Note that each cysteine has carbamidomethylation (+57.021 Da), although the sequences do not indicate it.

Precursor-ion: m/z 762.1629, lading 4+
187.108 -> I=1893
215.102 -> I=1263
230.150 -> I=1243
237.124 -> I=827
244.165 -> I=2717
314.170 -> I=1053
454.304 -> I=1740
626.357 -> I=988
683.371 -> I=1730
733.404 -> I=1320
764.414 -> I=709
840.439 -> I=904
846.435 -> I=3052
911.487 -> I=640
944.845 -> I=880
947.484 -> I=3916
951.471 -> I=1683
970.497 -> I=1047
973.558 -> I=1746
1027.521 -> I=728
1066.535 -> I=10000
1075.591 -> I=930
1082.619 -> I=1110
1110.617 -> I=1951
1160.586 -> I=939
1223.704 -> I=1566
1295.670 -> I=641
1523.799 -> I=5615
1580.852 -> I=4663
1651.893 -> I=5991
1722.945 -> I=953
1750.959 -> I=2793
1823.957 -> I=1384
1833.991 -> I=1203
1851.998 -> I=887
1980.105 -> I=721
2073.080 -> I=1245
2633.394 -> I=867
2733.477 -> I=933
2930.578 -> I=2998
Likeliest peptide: DVVVGRHPLHLLEDAVTKPELRPCPTP
ID confidence: 99%
Alternative assignments: nothing close
Modifications: only the fixed ones; Species: Homo sapiens; Neutral mass: 3044.622 Da
Explained peaks: 1066.54 [y9]; 1651.89 [b15]; 1580.85 [b14]; 2930.58 [b26]; 1750.96 [b16]; 1110.62 [b10]; 187.11 [a2]; 973.56 [b9]; 951.47 [y8-18]; 1223.70 [b11]; 733.40 [y26^4]; 215.10 [b2]; 2073.08 [y18]; 230.15 [int. TK]; 1833.99 [b17-18]; 1082.62 [a10]; 314.17 [b3]; 626.36 [b6]; 840.44 [y7]; 1852.00 [b17]; 2633.39 [y23]; 1980.11 [b18]; 1295.67 [y11]; 911.49 [b24^3]
Further peaks fit a co-eluting peptide: YTPVQQGPVGVNVTYGGDPIPK, charge 3, m/z 762.73; its peaks: 244.17 [y2]; 454.30 [y4]; 683.37 [y7]; 846.44 [y8]; 947.48 [y9]; 970.50 [b9]; 1027.52 [b10]; 1160.59 [y11]

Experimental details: The sample originates from Homo sapiens. Conditions of this sample: material: laser-microdissected glomeruli (FFPE kidney biopsy); clinical group: C3 glomerulonephritis. Peptides were generated by digestion with trypsin.